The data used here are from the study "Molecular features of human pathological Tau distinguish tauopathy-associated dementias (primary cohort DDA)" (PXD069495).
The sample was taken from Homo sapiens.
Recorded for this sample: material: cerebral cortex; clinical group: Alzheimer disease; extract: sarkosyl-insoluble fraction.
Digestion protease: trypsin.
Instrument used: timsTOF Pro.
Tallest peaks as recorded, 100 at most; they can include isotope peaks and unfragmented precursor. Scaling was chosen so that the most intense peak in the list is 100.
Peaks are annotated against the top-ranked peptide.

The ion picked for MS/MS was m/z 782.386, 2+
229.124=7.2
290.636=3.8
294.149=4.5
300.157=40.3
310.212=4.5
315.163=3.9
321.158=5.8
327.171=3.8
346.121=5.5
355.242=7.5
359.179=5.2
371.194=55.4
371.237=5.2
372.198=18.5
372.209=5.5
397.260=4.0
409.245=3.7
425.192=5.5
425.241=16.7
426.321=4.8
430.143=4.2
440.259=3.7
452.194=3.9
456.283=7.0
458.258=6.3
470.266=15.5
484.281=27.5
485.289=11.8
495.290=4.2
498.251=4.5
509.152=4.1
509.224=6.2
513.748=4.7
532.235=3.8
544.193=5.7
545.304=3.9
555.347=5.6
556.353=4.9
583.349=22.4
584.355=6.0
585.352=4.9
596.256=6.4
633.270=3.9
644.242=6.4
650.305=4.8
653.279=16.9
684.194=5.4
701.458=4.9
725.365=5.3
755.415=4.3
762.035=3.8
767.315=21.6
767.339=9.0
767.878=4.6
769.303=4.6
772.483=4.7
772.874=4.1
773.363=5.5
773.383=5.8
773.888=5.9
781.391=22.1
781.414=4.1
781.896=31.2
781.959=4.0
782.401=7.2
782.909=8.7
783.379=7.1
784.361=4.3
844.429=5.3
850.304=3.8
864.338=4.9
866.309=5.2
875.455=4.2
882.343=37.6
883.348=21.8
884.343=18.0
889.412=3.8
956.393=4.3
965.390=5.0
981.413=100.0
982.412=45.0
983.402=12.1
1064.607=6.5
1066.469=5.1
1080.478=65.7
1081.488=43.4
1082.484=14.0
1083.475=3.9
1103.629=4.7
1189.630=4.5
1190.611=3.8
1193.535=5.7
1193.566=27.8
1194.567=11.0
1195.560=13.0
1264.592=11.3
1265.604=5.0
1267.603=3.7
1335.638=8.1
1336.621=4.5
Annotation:
y2 321.158
y3 452.194
y4 509.224
y5 596.256
y6 653.279
y7 767.315
y8 882.343
y9 981.413
y10 1080.478
y11 1193.566
y12 1264.592
y13 1335.638
b3 300.157
b4 371.194
b5 484.281
b6 583.349
y8-H2O 864.338
y10-NH3^2 532.235
a5 456.283
a6 555.347
prec-H2O^2 773.383
b4 isotope 372.198
b5 isotope 485.289
b6 isotope 584.355
prec-H2O^2 isotope 773.888
y8 isotope 883.348
y9 isotope 982.412
y10 isotope 1081.488
y10 2nd isotope 1082.484
y11 isotope 1194.567
y11 2nd isotope 1195.560
y12 isotope 1265.604
Matches:
#1 DIAALVVDNGSGMC[+71.0371]K [0.99]
Calculated monoisotopic mass: 1562.7433 Da | Explained intensity: 62% | Cleavages seen: 12 of 14 | Source protein: Actin, cytoplasmic 1 (ACTB, P60709) | Position in protein: 4-18 | Taxon: Homo sapiens | Peptide ends: one end was not made by the enzyme | Order not fixed by the main ion series: D1-I2, C14-K15